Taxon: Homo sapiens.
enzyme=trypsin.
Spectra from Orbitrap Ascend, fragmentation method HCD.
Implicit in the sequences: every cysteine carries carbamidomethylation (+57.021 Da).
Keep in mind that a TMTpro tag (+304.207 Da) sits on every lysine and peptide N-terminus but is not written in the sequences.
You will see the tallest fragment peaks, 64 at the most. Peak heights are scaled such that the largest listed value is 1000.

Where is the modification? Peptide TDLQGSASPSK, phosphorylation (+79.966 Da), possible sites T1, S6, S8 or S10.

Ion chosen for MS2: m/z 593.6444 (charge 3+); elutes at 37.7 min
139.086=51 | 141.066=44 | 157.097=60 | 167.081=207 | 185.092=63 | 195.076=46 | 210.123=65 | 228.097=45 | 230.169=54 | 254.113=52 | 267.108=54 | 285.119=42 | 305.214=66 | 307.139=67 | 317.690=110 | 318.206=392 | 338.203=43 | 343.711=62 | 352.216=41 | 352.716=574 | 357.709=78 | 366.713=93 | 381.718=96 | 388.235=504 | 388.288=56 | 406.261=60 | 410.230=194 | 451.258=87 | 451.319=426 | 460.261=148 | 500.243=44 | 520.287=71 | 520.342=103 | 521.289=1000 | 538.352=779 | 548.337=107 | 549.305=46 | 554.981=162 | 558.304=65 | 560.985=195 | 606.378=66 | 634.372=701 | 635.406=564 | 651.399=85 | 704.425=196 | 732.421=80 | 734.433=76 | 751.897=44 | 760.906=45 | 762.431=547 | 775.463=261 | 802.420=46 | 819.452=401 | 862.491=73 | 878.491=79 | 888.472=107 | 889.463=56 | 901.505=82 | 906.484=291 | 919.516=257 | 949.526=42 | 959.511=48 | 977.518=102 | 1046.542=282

The site of modification is S8; the peptide is TDLQGSAS(+79.97)PSK. Localization to S8 is in line with b6 at 906.484 and b7 at 977.518; localization to S6 is not. What is seen for y3++ at 318.206, y2 at 538.352 and y3 at 635.406 fits S8 and does not fit S10. b2 at 521.289, b3 at 634.372 and b4 at 762.431 can be matched with the modification on S8, but not with it on T1.

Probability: 99%
Marked peaks:
- b2, 521.289
- y2, 538.352
- b3, 634.372
- y4-H3PO4++, 352.716
- y3, 635.406
- b4, 762.431
- y5-H3PO4++, 388.235
- y1, 451.319
- b5, 819.452
- y3++, 318.206
- b6, 906.484
- b8-H3PO4, 1046.542
- y5-H3PO4, 775.463
- y7-H3PO4, 919.516
- PS-H2O internal, 167.081
- y4-H3PO4, 704.425
- p-H3PO4+++, 560.985
- y7-H3PO4++, 460.261
- b6-H2O, 888.472
- y2-H2O, 520.342
- b7, 977.518
- a6, 878.491
- a4, 734.433
- y6-H3PO4, 862.491
- intact tag, 305.214
- a3, 606.378
- PS internal, 185.092
- PS-CO internal, 157.097
- b1, 406.261
- b6-NH3, 889.463
- b7-H2O, 959.511
- b5-NH3, 802.420
- y7-H2O++, 500.243
- a7, 949.526